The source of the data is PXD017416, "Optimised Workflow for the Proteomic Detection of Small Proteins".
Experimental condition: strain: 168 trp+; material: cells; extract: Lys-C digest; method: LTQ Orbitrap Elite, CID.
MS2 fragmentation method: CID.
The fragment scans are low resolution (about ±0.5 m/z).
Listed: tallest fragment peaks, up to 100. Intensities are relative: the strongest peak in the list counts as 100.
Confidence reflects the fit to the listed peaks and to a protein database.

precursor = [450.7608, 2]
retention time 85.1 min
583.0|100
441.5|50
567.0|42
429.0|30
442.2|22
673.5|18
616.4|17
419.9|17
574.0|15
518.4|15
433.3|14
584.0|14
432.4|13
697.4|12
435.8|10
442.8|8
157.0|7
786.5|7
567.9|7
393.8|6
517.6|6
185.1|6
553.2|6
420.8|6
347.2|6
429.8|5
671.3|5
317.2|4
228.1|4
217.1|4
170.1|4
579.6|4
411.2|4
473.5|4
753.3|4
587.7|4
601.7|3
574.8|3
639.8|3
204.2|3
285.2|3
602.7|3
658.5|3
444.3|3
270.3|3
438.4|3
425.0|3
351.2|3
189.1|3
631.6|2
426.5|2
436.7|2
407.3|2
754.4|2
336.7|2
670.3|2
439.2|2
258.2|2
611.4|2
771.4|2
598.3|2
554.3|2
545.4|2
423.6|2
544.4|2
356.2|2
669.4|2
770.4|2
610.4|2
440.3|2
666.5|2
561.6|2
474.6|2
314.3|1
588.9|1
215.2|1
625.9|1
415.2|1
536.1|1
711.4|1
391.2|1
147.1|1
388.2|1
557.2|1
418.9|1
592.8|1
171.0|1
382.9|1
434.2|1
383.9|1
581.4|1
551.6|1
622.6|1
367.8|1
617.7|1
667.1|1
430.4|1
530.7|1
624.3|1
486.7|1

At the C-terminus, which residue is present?
It is lysine (K).

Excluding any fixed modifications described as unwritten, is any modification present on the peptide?
Yes, list carbamylation on the N-terminus.

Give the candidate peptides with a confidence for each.
1. [Carbamyl]-ALGGEIIGK (confidence 90%)

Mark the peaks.
204.2 -> y2, 228.1 -> b2, 285.2 -> b3, 317.2 -> y3, 441.5 -> prec-H2O 2+, 616.4 -> y6, 673.5 -> y7, 697.4 -> b7, 786.5 -> y8

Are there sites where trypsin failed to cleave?
It has none.

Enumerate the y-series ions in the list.
y2, y3, y6, y7 and y8.

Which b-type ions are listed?
b2, b3 and b7.

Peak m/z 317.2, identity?
At m/z 317.2: y3, corresponding to the last 3 residues (IGK), charge 1+.